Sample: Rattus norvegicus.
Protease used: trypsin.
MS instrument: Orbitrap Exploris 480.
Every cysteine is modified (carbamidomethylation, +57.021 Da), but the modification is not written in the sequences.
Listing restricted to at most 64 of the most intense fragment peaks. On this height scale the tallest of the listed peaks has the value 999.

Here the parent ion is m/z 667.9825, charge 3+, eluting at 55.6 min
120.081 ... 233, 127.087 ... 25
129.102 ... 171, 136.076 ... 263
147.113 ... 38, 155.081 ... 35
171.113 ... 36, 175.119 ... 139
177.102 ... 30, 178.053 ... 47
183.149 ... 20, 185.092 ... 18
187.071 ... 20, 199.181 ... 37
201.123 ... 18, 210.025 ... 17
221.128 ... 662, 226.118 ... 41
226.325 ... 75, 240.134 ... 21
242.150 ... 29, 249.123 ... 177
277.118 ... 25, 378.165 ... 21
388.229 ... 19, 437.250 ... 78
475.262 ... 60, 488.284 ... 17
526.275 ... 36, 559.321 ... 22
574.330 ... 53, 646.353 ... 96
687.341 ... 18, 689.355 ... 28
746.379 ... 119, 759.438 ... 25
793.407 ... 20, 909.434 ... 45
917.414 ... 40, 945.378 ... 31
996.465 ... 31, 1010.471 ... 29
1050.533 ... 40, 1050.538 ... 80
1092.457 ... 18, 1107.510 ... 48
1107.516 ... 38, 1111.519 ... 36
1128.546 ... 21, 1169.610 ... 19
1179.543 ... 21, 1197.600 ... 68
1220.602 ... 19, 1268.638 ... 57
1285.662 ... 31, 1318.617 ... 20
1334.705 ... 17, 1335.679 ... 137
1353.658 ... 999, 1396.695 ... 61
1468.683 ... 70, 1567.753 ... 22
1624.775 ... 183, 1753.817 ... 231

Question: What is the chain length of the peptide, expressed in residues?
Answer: The peptide has 17 residues.

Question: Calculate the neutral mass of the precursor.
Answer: Take the m/z, subtract 1.00728, multiply what remains by 3, and you get 2000.926 Da.

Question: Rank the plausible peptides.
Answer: TFEGVDPQTTSMRDVYR
Confidence in the match: very high, 99%
Other possibilities: n/a

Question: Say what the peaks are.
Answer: y1 175.119; y3 437.250; y9 1128.546; y11 1353.658; y12 1468.683; y13 1567.753; y14 1624.775; y15 1753.817; b2 249.123; b3 378.165; y8-NH3 1010.471; y9-NH3 1111.519; a2 221.128; internal EG 187.071; internal PQ 226.118; internal FE 277.118; imm F 120.081; imm Y 136.076

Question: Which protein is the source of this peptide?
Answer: Rab GDP dissociation inhibitor alpha (Gdi1, P50398), residues 157 to 173.

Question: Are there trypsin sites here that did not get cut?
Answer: Yes, 1; the enzyme did not cut after R13.

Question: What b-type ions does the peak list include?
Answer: b2 and b3.